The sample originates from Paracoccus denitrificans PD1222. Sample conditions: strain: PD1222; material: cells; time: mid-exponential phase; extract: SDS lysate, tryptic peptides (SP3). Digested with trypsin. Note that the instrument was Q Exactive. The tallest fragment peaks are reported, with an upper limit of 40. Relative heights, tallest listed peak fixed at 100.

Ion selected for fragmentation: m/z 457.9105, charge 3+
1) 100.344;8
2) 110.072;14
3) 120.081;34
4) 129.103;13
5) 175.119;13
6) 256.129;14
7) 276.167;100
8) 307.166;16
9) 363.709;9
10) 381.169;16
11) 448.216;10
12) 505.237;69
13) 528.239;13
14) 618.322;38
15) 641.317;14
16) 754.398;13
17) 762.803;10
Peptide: GWHFILLGGDTR
Posterior probability: 0.99
Modified residues: none
Error: +0.1 ppm
Matched intensity: 83%
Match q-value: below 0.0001
From protein: FAS1-like dehydratase domain-containing protein (Pden_0194, A1AYG6)
Location: 44-55
Protein's organism: Paracoccus denitrificans
Precursor neutral mass: 1370.710 Da
Residues whose order the peaks leave open: G1-H3, G9-D10
Identified fragments: {"110.072": "imm H", "120.081": "imm F", "175.119": "y1", "276.167": "y2", "381.169": "b3", "448.216": "y4", "505.237": "y5", "528.239": "b4", "618.322": "y6", "641.317": "b5", "754.398": "b6"}